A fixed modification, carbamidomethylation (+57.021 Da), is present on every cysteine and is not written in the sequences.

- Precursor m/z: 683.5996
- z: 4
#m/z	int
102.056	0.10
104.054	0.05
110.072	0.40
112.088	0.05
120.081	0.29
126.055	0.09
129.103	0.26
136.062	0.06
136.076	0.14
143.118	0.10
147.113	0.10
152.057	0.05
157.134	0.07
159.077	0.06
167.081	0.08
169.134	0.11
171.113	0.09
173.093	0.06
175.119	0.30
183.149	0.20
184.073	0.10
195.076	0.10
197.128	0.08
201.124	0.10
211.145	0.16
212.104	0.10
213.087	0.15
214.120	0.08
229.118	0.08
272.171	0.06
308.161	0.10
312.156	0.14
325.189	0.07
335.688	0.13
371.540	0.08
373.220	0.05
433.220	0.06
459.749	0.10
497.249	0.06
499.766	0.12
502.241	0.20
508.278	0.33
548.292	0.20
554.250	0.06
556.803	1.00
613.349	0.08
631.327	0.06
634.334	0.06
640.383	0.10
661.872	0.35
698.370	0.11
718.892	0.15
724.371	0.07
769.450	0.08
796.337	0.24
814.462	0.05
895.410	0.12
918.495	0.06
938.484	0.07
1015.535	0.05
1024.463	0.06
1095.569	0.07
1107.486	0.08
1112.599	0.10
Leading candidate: RFES(+79.97)PVVETAVNPLPPPSANAFRR
Confidence in the match: 99%
Precursor error: +1.8 ppm | Share of listed intensity explained: 68% | Bonds covered: 11 of 23 | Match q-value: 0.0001 | Source protein: Uncharacterized protein (NCU07238, Q7RWA8) | Protein positions: 349-372 | Neutral mass: 2730.369 Da | Order not fixed by the main ion series: R1-E3, S4-V6, T9-V11, P17-R23
Assignments:
102.056,imm(E)
112.088,imm(R-17)
120.081,imm(F)
143.118,int. AV-28
159.077,int. SA
169.134,int. PV-28
171.113,int. AV
173.093,int. TA
175.119,y1
183.149,int. PL-28
197.128,int. PV
201.124,int. VE-28
211.145,int. PL
212.104,int. NP
214.120,int. VN
229.118,int. VE
325.189,int. NPL
371.540,y10^3
433.220,b3
459.749,y8^2
499.766,y9-17^2
502.241,b4-98
508.278,y9^2
548.292,y10-17^2
554.250,b9-18^2
556.803,y10^2
613.349,y11^2
661.872,y12^2
698.370,b6-98
718.892,y13^2
796.337,b6
895.410,b7
918.495,y8
1015.535,y9
1024.463,b8
1095.569,y10-17
1107.486,b9-18
1112.599,y10

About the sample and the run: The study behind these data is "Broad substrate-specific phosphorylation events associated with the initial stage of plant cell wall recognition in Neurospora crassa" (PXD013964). The analysed material came from Neurospora crassa. The enzyme used for digestion was trypsin. Acquisition instrument: Q Exactive.